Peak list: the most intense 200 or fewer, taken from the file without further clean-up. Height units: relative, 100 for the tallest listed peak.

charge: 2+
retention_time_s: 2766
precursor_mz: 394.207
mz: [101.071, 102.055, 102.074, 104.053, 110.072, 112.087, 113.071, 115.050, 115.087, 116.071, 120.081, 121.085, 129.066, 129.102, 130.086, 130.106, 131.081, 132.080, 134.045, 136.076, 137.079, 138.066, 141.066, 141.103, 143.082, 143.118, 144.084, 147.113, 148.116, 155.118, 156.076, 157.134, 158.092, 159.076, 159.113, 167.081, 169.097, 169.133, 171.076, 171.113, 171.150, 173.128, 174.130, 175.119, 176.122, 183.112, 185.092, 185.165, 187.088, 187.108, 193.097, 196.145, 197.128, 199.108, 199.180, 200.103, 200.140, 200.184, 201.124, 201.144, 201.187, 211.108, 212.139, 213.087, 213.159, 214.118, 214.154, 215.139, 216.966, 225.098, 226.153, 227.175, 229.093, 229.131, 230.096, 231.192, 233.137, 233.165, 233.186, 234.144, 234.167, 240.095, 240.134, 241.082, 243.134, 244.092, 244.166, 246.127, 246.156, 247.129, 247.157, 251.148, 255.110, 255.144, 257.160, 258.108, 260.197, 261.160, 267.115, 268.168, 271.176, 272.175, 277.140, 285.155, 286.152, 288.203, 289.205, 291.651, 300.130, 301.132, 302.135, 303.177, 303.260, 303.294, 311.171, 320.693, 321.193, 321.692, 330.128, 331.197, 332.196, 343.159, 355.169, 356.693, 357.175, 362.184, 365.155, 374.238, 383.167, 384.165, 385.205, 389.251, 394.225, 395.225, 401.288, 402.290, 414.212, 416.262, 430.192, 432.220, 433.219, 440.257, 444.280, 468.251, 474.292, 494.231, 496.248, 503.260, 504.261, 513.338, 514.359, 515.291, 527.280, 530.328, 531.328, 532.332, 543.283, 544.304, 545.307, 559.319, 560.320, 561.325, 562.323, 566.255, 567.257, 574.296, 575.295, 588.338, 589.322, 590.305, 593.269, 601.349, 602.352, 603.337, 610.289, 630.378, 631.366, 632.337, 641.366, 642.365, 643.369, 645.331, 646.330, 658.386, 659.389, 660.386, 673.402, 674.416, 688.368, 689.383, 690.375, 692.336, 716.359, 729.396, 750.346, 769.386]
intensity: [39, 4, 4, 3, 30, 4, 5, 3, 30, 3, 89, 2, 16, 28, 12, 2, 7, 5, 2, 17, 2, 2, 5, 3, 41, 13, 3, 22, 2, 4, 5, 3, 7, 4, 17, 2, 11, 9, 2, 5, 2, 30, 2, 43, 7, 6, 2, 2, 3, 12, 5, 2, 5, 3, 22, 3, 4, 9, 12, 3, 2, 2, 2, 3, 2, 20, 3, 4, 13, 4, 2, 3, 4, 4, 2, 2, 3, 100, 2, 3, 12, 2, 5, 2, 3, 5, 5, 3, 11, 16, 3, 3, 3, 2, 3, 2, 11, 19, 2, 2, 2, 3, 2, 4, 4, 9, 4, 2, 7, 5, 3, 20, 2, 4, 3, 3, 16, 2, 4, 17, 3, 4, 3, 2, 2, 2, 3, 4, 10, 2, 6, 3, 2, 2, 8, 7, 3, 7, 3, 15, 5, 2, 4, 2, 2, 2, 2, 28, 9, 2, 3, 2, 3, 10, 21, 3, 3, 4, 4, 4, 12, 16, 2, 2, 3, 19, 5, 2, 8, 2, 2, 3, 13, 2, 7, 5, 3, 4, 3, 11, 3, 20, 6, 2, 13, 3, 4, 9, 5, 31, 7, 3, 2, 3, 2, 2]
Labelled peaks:
y1	175.119
y2	246.156
y4	432.220
y5	503.260
y6	574.296
y7	645.331
b2	143.082
b3	214.118
b4	285.155
y1-NH3	158.092
y2-NH3	229.131
y4-H2O	414.212
a2	115.087
a4	257.160
precursor-H2O++	385.205
int. AAG	200.103
int. AGE	258.108
imm. E	102.055
imm. R-NH3	112.087
b2 13C	144.084
y1 13C	176.122
y2 13C	247.157
y5 13C	504.261
y6 13C	575.295
y7 13C	646.330
Suggested sequence: AAAAAGEAR (almost certain, 98%)
Chemical formula: C31H54N12O12; Matched intensity: 20%; Bond coverage: 6 of 8; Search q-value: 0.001; From protein: Dihydropteridine reductase (QDPR, P09417); Precursor neutral mass: 786.399 Da; Specificity: one end was not made by the enzyme; Order not shown by the fragments: G6-E7

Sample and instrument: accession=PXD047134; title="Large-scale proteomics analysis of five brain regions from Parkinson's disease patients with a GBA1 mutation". The material is from Homo sapiens. The sample: material: brain tissue; clinical group: control. Digestion was done with trypsin. Fragmentation: HCD; instrument: Q Exactive HF.